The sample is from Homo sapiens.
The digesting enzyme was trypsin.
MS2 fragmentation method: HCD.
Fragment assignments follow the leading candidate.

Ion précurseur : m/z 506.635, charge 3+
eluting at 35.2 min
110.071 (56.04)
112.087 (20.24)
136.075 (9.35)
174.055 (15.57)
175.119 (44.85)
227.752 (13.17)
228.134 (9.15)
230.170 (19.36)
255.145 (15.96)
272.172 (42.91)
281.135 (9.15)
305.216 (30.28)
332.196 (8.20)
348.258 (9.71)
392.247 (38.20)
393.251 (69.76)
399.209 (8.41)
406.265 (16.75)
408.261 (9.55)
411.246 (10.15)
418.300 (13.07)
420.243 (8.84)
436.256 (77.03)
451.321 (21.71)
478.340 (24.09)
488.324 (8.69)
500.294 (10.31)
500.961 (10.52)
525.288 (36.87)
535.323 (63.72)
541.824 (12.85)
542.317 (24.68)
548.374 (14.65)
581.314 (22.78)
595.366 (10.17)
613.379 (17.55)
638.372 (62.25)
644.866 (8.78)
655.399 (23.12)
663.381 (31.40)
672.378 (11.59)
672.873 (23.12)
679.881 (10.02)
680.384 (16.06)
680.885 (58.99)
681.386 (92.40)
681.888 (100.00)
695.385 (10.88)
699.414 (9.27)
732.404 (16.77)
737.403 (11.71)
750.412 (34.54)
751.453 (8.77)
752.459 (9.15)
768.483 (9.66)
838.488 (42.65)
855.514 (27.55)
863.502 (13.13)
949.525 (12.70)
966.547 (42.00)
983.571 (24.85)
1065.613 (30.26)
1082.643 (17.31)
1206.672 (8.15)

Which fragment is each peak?
175.119	y_1 +R
272.172	y_2 +P
542.317	y_4 +NR
655.399	y_5 +I
768.483	y_6 +I
855.514	y_7 +S
983.571	y_8 +Q
1082.643	y_9 +V
541.824	y_9++
436.256	b_1 +[TMTpro]-M
535.323	b_2 +V
663.381	b_3 +Q
750.412	b_4 +S
863.502	b_5 +I
255.145	y_2-NH3
411.246	y_3-NH3
525.288	y_4-NH3
638.372	y_5-NH3
751.453	y_6-NH3
838.488	y_7-NH3
966.547	y_8-NH3
1065.613	y_9-NH3
732.404	b_4-H2O
408.261	a_1
500.961	precursor-NH3+++
228.134	int. VQ
112.087	imm. R-NH3
305.216	intact tag

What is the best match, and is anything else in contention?
[TMTpro]-MVQSIINRPR - 99%